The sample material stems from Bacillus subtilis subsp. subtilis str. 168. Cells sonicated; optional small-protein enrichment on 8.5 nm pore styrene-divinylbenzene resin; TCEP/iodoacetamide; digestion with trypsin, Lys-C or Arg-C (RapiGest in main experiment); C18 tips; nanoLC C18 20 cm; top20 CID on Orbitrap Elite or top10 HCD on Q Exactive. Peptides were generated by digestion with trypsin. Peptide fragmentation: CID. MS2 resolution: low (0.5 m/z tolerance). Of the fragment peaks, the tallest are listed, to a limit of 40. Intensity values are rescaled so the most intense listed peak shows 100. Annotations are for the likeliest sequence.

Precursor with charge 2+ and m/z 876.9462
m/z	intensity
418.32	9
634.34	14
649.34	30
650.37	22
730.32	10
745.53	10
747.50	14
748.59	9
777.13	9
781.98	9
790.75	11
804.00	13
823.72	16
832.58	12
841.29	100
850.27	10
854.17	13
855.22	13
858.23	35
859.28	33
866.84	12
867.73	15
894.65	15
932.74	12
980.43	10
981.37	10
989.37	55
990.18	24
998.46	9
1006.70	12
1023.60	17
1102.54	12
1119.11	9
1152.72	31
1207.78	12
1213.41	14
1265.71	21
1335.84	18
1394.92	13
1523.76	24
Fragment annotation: 418.32 is y4; 634.34 is y6 +TD; 747.50 is y7 +L; 894.65 is y8 +F; 1023.60 is y9 +Q[+0.9840]; 1152.72 is y10 +E; 1265.71 is y11 +I; 1394.92 is y12 +E; 1523.76 is y13 +E; 730.32 is b6; 1335.84 is b11; 804.00 is b14++ +SLA; 841.29 is b7-H2O; 989.37 is b8-NH3; 1102.54 is b9-NH3; 1006.70 is b8 or y9-NH3; 748.59 is y7 isotope; 990.18 is b8-NH3 isotope
Suggested sequence: TKEEIEQ[+0.9840]FLTDSLAK
Confidence in the match: firm, 99%
Formula: C77H125N17O29 | Calculated monoisotopic mass: 1751.8829 Da | Precursor error: -2.9 ppm | Cleavages seen: 10 of 14 | Protein match: Thioredoxin-like protein YtpP (ytpP, O34357) | Species: Bacillus subtilis | Precursor neutral mass: 1751.878 Da | Order not shown by the fragments: T1-K2, T10-D11, S12-A14